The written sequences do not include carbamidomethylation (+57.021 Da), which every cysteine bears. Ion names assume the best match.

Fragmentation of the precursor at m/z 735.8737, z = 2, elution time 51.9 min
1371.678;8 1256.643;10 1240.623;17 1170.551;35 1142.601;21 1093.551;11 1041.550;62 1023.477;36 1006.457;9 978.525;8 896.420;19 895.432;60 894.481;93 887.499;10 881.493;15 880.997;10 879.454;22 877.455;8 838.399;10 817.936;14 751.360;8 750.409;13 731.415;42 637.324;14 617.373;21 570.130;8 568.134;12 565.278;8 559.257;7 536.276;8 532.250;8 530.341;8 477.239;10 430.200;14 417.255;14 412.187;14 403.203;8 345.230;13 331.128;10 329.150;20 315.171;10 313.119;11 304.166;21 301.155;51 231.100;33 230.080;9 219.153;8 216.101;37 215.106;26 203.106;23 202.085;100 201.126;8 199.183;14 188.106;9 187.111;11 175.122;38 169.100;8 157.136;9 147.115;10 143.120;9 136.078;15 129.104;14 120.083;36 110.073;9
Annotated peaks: {"y1": 175.122, "y2": 304.166, "y3": 417.255, "y4": 530.341, "y5": 617.373, "y6": 731.415, "y7": 894.481, "y8": 1041.550, "y9": 1142.601, "y10": 1256.643, "y11": 1371.678, "b2": 215.106, "b3": 329.150, "b4": 430.200, "y7-NH3": 877.455, "b4-H2O": 412.187, "b5-H2O": 559.257, "a2": 187.111, "a3": 301.155, "internal NT-CO": 188.106, "internal SL": 201.126, "internal NT": 216.101, "internal DN": 230.080, "internal DNT-H2O": 313.119, "internal NSL": 315.171, "internal DNT": 331.128, "immonium F": 120.083, "immonium Y": 136.078}
Assignment: VDNTFYNSLIER (very high)
Monoisotopic mass: 1469.7151 Da
Protein: Uncharacterized protein (CNY62_01320, A0A1D2LTS1)
Residues whose order the peaks leave open: none
Likely also present: SNVFQGSWNFER [z=2] - b2 202.085, y4 565.278, y5 751.360, y6 838.399, y8 1023.477, y9 1170.551

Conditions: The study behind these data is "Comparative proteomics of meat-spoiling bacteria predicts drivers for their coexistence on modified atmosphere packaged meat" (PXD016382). The sample: material: bacterial cells; medium: meat simulation medium; time: exponential growth phase. The protein sample was treated with trypsin for digestion. Fragmentation was carried out by HCD, with Q Exactive HF-X as the instrument.